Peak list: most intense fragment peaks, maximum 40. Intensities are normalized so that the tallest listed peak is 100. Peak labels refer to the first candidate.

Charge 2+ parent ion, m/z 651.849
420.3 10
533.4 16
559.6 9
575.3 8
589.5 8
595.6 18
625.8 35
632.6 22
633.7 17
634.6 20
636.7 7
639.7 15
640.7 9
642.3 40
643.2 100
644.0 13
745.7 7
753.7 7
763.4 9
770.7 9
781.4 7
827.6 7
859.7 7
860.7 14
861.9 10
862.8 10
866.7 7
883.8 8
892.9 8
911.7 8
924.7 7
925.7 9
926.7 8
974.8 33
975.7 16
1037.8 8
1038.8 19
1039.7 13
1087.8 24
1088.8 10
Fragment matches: 420.3 (y_4) | 533.4 (y_5) | 632.6 (y_6) | 745.7 (y_7) | 860.7 (y_8) | 974.8 (y_9) | 1087.8 (y_10) | 770.7 (b_7) | 883.8 (b_8) | 753.7 (b_7-NH3) | 866.7 (b_8-NH3) | 643.2 (precursor-H2O^2+) | 861.9 (y_8 13C) | 975.7 (y_9 13C) | 1088.8 (y_10 13C)
Sequence: NTLNDLVIESGK, 99%
Elemental formula: C55H95N15O21
Calculated mass: 1301.6827 Da
Matched intensity: 48%
Source protein: Protein disulfide-isomerase (SELMODRAFT_142613, D8R0G0)
Residues: 375-386
Order not fixed by the main ion series: N1-T2, E9-K12

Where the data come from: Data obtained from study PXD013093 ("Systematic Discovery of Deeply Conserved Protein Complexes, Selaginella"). The sample was sourced from Selaginella moellendorffii. Recorded for this sample: run type: fraction series; material: green tissue; extract: native protein extract, size exclusion chromatography; fraction: SEC fraction 20. Digestion enzyme: trypsin. What were the spectra measured on? Orbitrap Fusion Lumos. Fragment tolerance: 0.5 m/z.